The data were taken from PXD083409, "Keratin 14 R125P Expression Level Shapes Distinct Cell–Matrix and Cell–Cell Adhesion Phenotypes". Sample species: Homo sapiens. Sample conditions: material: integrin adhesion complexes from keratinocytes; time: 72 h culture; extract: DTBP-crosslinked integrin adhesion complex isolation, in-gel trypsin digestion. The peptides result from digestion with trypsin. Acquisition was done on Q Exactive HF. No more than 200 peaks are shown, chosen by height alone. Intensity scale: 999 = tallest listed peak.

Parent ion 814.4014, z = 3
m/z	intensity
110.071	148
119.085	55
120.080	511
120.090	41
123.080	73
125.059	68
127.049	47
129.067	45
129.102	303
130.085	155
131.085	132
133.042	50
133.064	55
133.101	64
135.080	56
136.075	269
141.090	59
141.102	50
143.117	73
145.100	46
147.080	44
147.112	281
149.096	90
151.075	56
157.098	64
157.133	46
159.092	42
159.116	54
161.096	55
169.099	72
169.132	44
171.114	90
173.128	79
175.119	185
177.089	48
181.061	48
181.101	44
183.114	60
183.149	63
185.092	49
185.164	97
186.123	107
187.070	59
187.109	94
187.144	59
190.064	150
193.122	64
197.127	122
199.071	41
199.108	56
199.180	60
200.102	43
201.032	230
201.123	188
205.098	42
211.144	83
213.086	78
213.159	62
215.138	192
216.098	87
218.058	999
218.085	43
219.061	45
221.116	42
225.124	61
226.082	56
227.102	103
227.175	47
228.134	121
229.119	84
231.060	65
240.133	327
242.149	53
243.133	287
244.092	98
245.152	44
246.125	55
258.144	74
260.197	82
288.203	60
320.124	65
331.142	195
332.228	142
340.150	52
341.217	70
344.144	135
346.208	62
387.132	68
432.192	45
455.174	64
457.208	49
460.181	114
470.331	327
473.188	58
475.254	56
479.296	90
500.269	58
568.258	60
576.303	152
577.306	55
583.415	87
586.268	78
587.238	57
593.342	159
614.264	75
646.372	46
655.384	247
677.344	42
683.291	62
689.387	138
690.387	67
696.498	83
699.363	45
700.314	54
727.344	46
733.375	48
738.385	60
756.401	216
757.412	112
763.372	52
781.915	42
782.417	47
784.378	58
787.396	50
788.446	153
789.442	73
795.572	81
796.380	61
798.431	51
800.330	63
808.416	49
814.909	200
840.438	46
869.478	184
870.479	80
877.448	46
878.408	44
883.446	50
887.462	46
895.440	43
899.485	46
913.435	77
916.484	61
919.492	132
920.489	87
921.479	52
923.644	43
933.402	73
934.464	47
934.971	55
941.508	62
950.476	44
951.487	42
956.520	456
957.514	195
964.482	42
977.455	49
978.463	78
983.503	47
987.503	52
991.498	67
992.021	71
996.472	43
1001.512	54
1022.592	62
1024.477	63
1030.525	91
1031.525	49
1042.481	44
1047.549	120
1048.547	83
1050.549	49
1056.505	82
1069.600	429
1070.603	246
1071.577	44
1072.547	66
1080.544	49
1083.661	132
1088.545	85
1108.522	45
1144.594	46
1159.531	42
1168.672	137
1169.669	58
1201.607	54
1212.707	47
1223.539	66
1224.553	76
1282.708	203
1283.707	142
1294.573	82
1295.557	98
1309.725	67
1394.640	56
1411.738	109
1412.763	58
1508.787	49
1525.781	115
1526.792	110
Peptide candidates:
1. GC[Carbamidomethyl]IELDDLNENVLSLYNFK[Carbamidomethyl]K (confidence 0.90)
Modifications: carbamidomethylation on C2 and carbamidomethylation on K19
Precursor error: -4.9 ppm
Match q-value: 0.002
Source protein: Laminin subunit alpha-3 (LAMA3, Q16787)
Peak labels: 218.058 = b2, 120.080 = F immonium, 956.520 = y7, 1069.600 = y8, 129.102 = y1-H2O, 147.112 = y1, 136.075 = Y immonium, 1070.603 = y8 13C, 756.401 = y5, 1282.708 = y10, 331.142 = b3, 869.478 = y6, 593.342 = y4, 130.085 = y1-NH3, 576.303 = y4-NH3, 190.064 = a2, 1283.707 = y10 13C, 332.228 = y2, 1168.672 = y9, 344.144 = int. LDD, 1525.781 = y12, 460.181 = b4, 1526.792 = y12 13C, 1411.738 = y11, 479.296 = y3, 870.479 = y6 13C, 991.498 = y16^2+, 1169.669 = y9 13C, 473.188 = int. ELDD, 577.306 = y4-NH3 13C, 133.042 = C(cam) immonium, 1508.787 = y12-NH3, 877.448 = y14^2+, 219.061 = b2 13C, 432.192 = a4